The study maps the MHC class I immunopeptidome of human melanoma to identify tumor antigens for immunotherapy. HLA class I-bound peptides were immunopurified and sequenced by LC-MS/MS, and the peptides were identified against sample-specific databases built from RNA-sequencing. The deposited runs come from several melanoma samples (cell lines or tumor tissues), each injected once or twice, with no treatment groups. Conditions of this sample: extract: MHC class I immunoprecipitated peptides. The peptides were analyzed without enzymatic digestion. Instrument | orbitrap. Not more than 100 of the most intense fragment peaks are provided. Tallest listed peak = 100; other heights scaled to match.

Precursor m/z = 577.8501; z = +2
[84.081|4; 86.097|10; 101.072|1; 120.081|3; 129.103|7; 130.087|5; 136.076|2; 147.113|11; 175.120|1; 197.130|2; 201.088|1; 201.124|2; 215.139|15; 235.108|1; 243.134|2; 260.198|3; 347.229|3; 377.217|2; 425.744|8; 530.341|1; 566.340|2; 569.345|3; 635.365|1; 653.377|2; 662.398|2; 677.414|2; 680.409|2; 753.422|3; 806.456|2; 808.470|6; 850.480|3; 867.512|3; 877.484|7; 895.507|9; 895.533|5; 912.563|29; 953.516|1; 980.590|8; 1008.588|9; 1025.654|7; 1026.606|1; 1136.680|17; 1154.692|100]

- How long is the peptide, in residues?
  10 amino acid residues.

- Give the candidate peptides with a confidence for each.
  EIPRAIQSLK
Confidence in the match: very strong, 99%

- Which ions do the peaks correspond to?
  prec (1154.692), y8 (912.563), a2 (215.139), y1 (147.113), Imm-L/I (86.097), b8 (895.507), b9 (1008.588), a9 (980.590), y1-H2O (129.103), y9 (1025.654), b8-H2O (877.484), b7 (808.470), y1-NH3 (130.087), y8-NH3 (895.533), Imm-K-NH3 (84.081), y2 (260.198), prec-NH3^2 (569.345), a8 (867.512), y3 (347.229), b2 (243.134), b6-H2O (662.398), b6 (680.409), internal PRAIQS (653.377), internal PRAIQ (566.340), internal SL (201.124), Imm-Q (101.072)

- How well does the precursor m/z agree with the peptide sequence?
  Error +3.2 ppm vs. calculated m/z 577.8482.